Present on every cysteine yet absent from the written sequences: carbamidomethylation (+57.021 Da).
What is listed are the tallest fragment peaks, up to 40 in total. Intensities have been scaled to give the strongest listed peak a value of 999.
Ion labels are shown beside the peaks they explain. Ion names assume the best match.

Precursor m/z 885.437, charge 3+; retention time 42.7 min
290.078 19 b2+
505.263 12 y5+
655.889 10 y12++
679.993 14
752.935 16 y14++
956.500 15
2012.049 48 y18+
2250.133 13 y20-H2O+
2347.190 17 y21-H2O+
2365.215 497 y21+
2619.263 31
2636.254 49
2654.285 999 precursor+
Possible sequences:
1. CEPQQTYQDGHRPVQVIITEAGK, probability 60%

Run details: Protease: trypsin. Measured on timsTOF Pro.